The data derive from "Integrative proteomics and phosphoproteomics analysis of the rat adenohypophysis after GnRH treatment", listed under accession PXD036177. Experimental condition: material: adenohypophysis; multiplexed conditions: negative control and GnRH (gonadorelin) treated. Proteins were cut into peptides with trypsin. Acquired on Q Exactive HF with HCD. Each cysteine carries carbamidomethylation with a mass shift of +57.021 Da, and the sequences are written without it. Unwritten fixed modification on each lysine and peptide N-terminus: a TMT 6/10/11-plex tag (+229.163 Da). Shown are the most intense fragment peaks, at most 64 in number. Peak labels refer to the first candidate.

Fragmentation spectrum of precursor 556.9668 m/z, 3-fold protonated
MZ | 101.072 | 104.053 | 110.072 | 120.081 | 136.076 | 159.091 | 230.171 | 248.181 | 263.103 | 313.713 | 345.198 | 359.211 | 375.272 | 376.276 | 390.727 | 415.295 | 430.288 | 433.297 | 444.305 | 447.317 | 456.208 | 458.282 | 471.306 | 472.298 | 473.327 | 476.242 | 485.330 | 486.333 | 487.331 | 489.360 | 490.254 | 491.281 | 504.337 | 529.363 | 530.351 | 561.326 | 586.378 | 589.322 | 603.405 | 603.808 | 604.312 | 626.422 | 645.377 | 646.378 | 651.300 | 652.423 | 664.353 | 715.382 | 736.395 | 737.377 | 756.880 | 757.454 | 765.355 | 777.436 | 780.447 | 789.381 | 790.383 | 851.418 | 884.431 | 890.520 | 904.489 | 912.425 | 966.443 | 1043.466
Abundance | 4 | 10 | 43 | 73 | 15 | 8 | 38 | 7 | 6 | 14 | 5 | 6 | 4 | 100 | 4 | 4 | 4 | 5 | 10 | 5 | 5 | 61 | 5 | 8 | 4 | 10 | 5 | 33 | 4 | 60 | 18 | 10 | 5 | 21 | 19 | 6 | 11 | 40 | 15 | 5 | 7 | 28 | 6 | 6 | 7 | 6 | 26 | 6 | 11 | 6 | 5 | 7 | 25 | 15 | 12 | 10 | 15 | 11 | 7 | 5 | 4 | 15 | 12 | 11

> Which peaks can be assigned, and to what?
104.053 imm. M
110.072 imm. H
120.081 imm. F
230.171 cleaved tag
313.713 y3++
376.276 y1
489.360 y2
491.281 b3
626.422 y3
757.454 y4
765.355 b5
884.431 a6
912.425 b6
1043.466 b7

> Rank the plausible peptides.
* GGFCNFMHLK (0.99)

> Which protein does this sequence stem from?
U2 small nuclear RNA auxiliary factor 1 (U2af1, A0A8I5ZV21), residues 167 to 176.

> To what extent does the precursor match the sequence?
+6.2 ppm, based on a calculated m/z of 556.9633.

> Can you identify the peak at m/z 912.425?
m/z 912.425, ion b6, the first 6 residues (GGFCNF), charge 1+.

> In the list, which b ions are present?
b3, b5, b6 and b7.